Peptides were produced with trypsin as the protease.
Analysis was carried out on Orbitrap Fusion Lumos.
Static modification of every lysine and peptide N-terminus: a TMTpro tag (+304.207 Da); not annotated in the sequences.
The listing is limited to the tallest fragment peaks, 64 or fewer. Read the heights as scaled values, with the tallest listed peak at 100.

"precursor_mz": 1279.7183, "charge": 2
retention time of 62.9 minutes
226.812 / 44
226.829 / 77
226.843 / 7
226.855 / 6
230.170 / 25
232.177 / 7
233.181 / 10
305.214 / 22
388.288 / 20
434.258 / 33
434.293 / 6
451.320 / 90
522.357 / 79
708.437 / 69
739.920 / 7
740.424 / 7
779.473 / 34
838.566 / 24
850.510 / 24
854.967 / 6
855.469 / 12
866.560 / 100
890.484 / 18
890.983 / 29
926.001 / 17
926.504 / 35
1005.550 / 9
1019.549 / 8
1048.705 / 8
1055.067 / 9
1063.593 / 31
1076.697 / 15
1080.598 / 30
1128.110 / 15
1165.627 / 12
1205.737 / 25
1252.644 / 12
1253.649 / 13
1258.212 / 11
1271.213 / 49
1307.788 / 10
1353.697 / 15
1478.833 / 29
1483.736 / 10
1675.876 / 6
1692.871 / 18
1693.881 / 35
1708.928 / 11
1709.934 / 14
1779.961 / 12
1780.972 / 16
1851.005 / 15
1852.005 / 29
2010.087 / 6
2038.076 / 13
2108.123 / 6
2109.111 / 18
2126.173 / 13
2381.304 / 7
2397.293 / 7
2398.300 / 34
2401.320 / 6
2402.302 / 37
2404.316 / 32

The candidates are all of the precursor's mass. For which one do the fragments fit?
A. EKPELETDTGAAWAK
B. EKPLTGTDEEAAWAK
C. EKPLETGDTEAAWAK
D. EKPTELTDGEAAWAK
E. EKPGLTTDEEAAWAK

Candidate C.

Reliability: confident, 99%
Ion assignments: 305.214 = tag ion, 434.258 = b1, 434.293 = y1-17, 451.320 = y1, 522.357 = y2, 708.437 = y3, 739.920 = b8^2, 740.424 = b8^2 M+1, 779.473 = y4, 838.566 = a2, 850.510 = y5, 854.967 = b10^2, 855.469 = b10^2 M+1, 866.560 = b2, 890.484 = b11^2, 890.983 = b11^2 M+1, 926.001 = b12^2, 926.504 = b12^2 M+1, 1048.705 = a4, 1076.697 = b4, 1080.598 = y7, 1205.737 = b5, 1252.644 = y9, 1253.649 = y9 M+1, 1271.213 = prec-17^2, 1353.697 = y10, 1478.833 = b8, 1692.871 = y13, 1693.881 = y13 M+1, 1708.928 = b10, 1709.934 = b10 M+1, 1779.961 = b11, 1780.972 = b11 M+1, 1851.005 = b12, 1852.005 = b12 M+1, 2108.123 = b14